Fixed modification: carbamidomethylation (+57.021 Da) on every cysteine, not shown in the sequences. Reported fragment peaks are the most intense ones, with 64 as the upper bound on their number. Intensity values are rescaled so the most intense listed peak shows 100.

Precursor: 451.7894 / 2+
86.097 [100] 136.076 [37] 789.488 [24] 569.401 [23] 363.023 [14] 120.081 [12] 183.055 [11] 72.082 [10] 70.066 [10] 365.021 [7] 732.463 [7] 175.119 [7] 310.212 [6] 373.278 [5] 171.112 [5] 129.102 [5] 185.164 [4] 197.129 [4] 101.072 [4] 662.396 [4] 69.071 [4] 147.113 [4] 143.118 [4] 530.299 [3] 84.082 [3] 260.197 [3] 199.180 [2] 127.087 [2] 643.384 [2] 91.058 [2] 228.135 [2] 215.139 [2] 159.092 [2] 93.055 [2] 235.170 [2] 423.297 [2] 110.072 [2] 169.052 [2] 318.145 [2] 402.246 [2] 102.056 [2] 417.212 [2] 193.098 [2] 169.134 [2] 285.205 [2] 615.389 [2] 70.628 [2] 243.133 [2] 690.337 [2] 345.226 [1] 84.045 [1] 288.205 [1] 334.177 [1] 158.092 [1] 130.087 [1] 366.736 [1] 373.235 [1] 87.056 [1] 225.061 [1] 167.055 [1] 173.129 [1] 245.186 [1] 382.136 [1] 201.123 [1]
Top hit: IGYPVLLK [almost certain, 98%]
Modified residues: none | Formula: C45H75N9O10 | Monoisotopic mass: 901.5637 Da | Precursor error: +0.6 ppm | Cleavages seen: 6 of 7 | Observed mass: 901.564 Da
Annotation: 147.113 = y1 +K | 260.197 = y2 +L | 373.278 = y3 +L | 569.401 = y5 +PV | 285.205 = y5^2 | 732.463 = y6 +Y | 366.736 = y6^2 | 789.488 = y7 +G | 171.112 = b2 +IG | 334.177 = b3 +Y | 530.299 = b5 +PV | 643.384 = b6 +L | 129.102 = y1-18 | 130.087 = y1-17 | 143.118 = a2 | 615.389 = a6 | 169.134 = int PV-28 | 197.129 = int PV | 310.212 = int PVL | 318.145 = int GYP | 417.212 = int GYPV | 423.297 = int PVLL | 70.066 = immonium P | 72.082 = immonium V | 84.082 = immonium K-17 | 86.097 = immonium L/I | 136.076 = immonium Y

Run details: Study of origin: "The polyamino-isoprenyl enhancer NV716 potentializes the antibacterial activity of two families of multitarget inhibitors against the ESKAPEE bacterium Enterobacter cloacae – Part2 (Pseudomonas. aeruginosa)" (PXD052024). Biological source: Pseudomonas aeruginosa BWHPSA046. The sample was digested using trypsin. What were the spectra measured on? Q Exactive Plus. These are deconvoluted peaks, so an ion of higher charge, the precursor included, can appear at its 1+ m/z.